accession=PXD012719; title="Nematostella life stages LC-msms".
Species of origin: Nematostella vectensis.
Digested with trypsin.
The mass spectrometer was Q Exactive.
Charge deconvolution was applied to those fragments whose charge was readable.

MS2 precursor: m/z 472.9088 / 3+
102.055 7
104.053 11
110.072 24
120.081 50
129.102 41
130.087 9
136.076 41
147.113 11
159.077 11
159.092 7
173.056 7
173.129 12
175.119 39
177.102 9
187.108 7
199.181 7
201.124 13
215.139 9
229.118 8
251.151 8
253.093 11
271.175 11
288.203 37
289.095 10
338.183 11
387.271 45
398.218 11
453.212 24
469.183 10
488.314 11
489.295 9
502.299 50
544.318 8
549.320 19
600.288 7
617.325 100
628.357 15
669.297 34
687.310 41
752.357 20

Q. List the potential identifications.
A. SLHDFSIDDVLR
Posterior probability: 99%

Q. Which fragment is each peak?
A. {"110.072": "imm(H)", "120.081": "imm(F)", "173.129": "a2", "175.119": "y1", "201.124": "b2", "229.118": "internal-ID", "251.151": "internal-LH", "253.093": "internal-HD", "271.175": "y2-NH3", "288.203": "y2", "338.183": "b3", "387.271": "y3", "453.212": "b4", "502.299": "y4", "617.325": "y5", "669.297": "b6-H2O", "687.310": "b6"}

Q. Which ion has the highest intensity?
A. m/z 617.325 is due to y5, that is, the last 5 residues (DDVLR), charge 1+.

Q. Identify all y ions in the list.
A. y1, y2, y3, y4 and y5.

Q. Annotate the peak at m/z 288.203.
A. The peak at m/z 288.203 comes from y2, that is, the last 2 residues (LR), charge 1+.